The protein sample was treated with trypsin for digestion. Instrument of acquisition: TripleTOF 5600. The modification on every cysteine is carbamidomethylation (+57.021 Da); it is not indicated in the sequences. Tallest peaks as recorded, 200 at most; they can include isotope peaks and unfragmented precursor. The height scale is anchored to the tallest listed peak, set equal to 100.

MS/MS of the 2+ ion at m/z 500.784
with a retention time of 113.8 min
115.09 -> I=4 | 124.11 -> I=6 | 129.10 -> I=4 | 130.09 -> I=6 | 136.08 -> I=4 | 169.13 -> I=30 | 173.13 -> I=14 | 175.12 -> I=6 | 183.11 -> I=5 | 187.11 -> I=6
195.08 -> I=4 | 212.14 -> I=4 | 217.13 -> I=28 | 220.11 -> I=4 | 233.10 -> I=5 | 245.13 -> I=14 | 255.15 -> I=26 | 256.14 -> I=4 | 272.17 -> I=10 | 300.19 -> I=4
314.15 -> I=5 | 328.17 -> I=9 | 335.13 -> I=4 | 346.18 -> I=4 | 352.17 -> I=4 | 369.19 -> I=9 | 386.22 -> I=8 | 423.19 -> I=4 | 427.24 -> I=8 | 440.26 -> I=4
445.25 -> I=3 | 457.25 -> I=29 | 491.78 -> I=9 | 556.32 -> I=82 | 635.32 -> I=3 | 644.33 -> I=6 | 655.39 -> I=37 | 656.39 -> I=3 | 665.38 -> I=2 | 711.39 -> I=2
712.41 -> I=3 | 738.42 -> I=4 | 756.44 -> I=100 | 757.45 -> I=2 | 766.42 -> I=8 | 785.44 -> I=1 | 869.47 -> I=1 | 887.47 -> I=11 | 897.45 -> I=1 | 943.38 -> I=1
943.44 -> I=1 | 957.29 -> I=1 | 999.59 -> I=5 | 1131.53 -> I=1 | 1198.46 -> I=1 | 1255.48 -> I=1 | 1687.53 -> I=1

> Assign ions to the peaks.
mz,ion
175.12,y1
272.17,y2
386.22,y3
457.25,y4
556.32,y5
655.39,y6
756.44,y7
887.47,y8
245.13,b2
346.18,b3
445.25,b4
255.15,y2-NH3
369.19,y3-NH3
738.42,y7-H2O
869.47,y8-H2O
328.17,b3-H2O
427.24,b4-H2O
711.39,b7-H2O
217.13,a2
491.78,parent-H2O²⁺
233.10,internal-MT
300.19,internal-TVV
656.39,y6 isotope

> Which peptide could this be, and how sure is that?
LMTVVANPR
Certainty: almost certain, 99%

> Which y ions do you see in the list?
y1, y2, y3, y4, y5, y6, y7 and y8.

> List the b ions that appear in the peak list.
b2, b3 and b4.

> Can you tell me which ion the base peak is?
m/z 756.44 is y7: the last 7 residues (TVVANPR), charge 1+.

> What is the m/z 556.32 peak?
The m/z 556.32 peak is y5, meaning the last 5 residues (VANPR), charge 1+.